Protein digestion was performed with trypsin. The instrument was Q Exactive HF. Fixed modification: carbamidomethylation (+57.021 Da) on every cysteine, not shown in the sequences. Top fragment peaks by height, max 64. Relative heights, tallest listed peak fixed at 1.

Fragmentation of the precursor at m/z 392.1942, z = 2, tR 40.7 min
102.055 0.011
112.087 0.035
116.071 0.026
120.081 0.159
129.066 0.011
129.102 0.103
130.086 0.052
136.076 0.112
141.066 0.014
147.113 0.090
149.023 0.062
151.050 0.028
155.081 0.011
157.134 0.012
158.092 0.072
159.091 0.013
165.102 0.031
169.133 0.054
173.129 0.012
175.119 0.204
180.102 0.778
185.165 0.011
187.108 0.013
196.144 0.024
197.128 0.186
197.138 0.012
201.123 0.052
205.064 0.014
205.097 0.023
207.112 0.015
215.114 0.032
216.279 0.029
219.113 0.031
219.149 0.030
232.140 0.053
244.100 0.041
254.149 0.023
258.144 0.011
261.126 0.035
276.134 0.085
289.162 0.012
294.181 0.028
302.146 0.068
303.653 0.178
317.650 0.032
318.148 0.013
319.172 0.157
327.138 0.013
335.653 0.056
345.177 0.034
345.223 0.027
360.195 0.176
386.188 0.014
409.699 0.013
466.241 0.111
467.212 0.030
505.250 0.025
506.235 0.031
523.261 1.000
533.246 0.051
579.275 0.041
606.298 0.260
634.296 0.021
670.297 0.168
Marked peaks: 175.119: y1 | 232.140: y2 | 319.172: y3 | 466.241: y4 | 523.261: y5 | 670.297: y6 | 335.653: y6²⁺ | 261.126: b2 | 318.148: b3 | 158.092: y1-NH3 | 215.114: y2-NH3 | 302.146: y3-NH3 | 505.250: y5-H2O | 506.235: y5-NH3 | 606.298: y6-CH4SO | 303.653: y6-CH4SO²⁺ | 327.138: y6-NH3²⁺ | 197.128: b2-CH4SO | 254.149: b3-CH4SO | 360.195: p-CH4SO²⁺ | 205.064: internal M(ox)G | 205.097: internal GF | 112.087: immonium R-NH3 | 120.081: immonium F
Peptide candidates:
  LM(ox)GFSGR, 0.99
Modifications: oxidation on M2
Precursor error: -0.8 ppm
Intensity explained: 60%
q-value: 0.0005
Precursor neutral mass: 782.374 Da
Order taken from the database: none